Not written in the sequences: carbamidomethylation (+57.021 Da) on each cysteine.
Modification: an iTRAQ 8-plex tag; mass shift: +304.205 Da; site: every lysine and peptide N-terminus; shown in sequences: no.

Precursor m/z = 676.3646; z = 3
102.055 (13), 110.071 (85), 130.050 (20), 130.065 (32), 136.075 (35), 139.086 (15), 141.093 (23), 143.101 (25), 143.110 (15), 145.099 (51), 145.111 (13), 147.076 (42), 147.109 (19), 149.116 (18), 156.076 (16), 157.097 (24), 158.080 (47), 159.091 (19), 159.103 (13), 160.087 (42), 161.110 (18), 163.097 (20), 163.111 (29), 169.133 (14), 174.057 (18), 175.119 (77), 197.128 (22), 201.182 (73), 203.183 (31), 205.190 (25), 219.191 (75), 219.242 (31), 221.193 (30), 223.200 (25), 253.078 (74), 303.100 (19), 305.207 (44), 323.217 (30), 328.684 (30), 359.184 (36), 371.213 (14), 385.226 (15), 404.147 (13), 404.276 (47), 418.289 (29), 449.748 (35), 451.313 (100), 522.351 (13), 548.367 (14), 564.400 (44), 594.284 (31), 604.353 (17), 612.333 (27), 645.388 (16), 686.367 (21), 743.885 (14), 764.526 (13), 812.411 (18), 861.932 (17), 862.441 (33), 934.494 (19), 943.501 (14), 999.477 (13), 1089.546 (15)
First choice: VHDLEIALDEEQRR
Conf.: very high
Precursor mass error: -1.5 ppm
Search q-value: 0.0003
Source protein: Paramyosin (C7M84_006921, A0A3R7QCP1)
Protein's organism: Penaeus vannamei
Fragment ions: 102.055: imm(E), 110.071: imm(H), 175.119: y(1), 328.684: b(3) 2+, 359.184: y(5) 2+, 385.226: b(4) 2+, 404.276: b(1), 449.748: b(5) 2+, 686.367: y(11) 2+, 743.885: y(12) 2+, 812.411: y(13) 2+, 999.477: y(8)-NH3

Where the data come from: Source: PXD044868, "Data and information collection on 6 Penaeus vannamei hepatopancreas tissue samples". The biological source of the sample is Penaeus vannamei. Recorded for this sample: material: hepatopancreas; treatment: white spot syndrome virus infection; time: 12 h post infection. Digested with trypsin. The instrument in this experiment was Q Exactive HF.